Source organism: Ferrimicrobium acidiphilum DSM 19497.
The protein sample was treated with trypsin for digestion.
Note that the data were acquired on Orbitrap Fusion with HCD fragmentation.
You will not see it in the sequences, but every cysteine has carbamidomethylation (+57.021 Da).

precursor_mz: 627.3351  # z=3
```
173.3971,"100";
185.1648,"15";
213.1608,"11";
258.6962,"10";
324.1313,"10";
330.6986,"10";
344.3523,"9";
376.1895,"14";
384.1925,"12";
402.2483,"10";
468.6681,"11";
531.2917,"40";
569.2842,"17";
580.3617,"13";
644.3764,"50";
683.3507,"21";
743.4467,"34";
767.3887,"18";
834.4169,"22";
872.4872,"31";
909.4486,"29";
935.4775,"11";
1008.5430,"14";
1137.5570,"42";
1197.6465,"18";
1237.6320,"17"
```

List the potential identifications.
{"VIADHFPEVEVLENLR": "99%"}

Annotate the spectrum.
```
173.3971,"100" [unassigned];
185.1648,"15" [a2];
213.1608,"11" [b2];
258.6962,"10" [unassigned];
324.1313,"10" [ADH internal];
330.6986,"10" [unassigned];
344.3523,"9" [unassigned];
376.1895,"14" [unassigned];
384.1925,"12" [unassigned];
402.2483,"10" [y3];
468.6681,"11" [unassigned];
531.2917,"40" [y4];
569.2842,"17" [b10(2+)];
580.3617,"13" [unassigned];
644.3764,"50" [y5];
683.3507,"21" [b6];
743.4467,"34" [y6];
767.3887,"18" [unassigned];
834.4169,"22" [y14(2+)];
872.4872,"31" [y7];
909.4486,"29" [b8];
935.4775,"11" [unassigned];
1008.5430,"14" [unassigned];
1137.5570,"42" [b10];
1197.6465,"18" [y10];
1237.6320,"17" [unassigned]
```